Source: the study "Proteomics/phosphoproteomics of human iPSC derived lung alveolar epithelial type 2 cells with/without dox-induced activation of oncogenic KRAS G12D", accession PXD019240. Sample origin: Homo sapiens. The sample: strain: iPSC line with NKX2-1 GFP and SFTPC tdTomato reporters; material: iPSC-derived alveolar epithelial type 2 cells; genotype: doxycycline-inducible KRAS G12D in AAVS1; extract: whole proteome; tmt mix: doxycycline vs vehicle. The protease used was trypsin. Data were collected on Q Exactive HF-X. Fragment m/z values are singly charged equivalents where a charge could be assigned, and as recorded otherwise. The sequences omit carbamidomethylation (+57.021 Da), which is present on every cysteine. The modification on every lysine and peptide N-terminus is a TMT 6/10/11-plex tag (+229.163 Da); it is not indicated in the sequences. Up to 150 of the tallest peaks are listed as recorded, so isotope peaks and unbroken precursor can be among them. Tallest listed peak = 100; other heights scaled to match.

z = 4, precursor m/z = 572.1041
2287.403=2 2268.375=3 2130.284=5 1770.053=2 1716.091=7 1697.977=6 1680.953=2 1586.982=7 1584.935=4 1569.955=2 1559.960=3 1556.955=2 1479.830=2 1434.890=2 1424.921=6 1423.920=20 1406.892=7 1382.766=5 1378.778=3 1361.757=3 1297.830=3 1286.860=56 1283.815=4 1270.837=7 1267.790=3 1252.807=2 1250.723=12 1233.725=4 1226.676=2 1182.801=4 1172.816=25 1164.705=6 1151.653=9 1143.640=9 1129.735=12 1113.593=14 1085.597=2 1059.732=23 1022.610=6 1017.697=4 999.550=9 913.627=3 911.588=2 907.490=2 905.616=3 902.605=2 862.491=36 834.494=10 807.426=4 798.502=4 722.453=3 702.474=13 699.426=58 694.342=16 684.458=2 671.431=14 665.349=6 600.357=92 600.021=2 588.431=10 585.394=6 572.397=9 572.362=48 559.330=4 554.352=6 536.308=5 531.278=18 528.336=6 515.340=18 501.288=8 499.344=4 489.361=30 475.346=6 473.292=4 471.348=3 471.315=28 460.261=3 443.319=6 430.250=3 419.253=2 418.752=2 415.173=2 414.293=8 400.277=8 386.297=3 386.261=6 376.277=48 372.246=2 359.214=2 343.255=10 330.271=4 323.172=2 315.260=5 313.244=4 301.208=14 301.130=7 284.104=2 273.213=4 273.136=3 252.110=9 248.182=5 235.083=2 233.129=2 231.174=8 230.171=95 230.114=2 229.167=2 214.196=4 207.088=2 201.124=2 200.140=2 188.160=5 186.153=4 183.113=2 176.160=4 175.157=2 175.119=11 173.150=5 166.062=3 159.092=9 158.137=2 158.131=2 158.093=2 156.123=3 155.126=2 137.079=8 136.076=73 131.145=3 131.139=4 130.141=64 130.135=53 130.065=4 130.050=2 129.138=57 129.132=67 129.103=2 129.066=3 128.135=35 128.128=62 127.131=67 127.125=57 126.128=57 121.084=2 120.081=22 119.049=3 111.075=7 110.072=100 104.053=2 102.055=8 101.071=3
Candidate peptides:
  IGAEVYHNLKNVIK [0.99]
Modified residues: only the fixed ones
Mass error: -0.1 ppm
Matched intensity: 77%
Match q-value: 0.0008
From protein: Alpha-enolase (ENO1, P06733)
Location: 184-197
Species: Homo sapiens
Interpreted peaks:
376.277: y1
489.361: y2
588.431: y3
702.474: y4
1059.732: y5
1172.816: y6
1286.860: y7
1423.920: y8
1586.982: y9
343.255: b1
400.277: b2
471.315: b3
600.357: b4
699.426: b5
862.491: b6
999.550: b7
1113.593: b8
1226.676: b9
1697.977: b11
471.348: y2-18
684.458: y4-18
1406.892: y8-17
1569.955: y9-17
1680.953: b11-17
315.260: a1
443.319: a3
572.362: a4
671.431: a5
834.494: a6
1085.597: a8
101.071: internal GA-28
129.066: internal GA
252.110: internal HN
273.136: internal YH-28
301.130: internal YH
415.173: internal YHN
585.394: internal NLK
722.453: internal HNLK
102.055: imm. E
110.072: imm. H
136.076: imm. Y
230.171: whole tag
126.128: tag reporter
127.125: tag reporter
127.131: tag reporter
128.128: tag reporter
128.135: tag reporter
129.132: tag reporter
129.138: tag reporter
130.135: tag reporter
130.141: tag reporter
131.139: tag reporter
131.145: tag reporter
111.075: imm. H 13C
137.079: imm. Y 13C
231.174: whole tag 13C
1424.921: y8 13C